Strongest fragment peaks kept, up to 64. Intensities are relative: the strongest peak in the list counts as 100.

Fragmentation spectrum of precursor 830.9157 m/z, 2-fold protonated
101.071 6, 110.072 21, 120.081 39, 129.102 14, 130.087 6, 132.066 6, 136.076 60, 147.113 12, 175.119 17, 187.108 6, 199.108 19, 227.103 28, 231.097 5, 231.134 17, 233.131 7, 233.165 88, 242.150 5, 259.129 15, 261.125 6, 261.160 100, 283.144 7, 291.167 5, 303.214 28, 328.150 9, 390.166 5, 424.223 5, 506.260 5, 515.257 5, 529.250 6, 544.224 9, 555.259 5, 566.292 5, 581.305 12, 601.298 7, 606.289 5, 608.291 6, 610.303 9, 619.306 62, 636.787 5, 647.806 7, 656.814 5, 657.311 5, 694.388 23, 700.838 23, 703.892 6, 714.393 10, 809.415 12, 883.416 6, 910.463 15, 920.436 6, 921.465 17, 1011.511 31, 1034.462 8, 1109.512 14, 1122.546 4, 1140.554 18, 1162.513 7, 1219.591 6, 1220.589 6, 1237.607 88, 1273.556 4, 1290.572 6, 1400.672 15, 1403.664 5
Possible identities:
1) IFYPETTDIYDRK (almost certain)
Modifications: none
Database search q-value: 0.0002
Observed mass: 1659.817 Da
Annotation: 261.160 is b2; 1237.607 is y10; 233.165 is a2; 619.306 is y10++; 136.076 is imm(Y); 120.081 is imm(F); 1011.511 is y8; 227.103 is int PE; 303.214 is y2; 694.388 is y5; 700.838 is y11++; 199.108 is int PE-CO; 1140.554 is y9; 910.463 is y7; 1400.672 is y11; 129.102 is y1-H2O; 809.415 is y6; 581.305 is y4; 147.113 is y1; 328.150 is int PET; 610.303 is y10-H2O++; 544.224 is int PETTD; 1220.589 is y10-NH3; 261.125 is int YP; 130.087 is y1-NH3; 1219.591 is y10-H2O; 657.311 is int PETTDI; 506.260 is y8++; 231.097 is int ET; 424.223 is b3; 390.166 is int YPE; 1122.546 is y9-H2O

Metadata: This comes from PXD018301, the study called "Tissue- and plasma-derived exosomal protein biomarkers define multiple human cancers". The study covers Homo sapiens and Mus musculus. Experimental condition: strain: 4T1 (breast cancer cell line); material: exosomes from cell culture supernatant; extract: sequential ultracentrifugation, tryptic digest. Digestion was done with trypsin. Note that fragmentation was by HCD.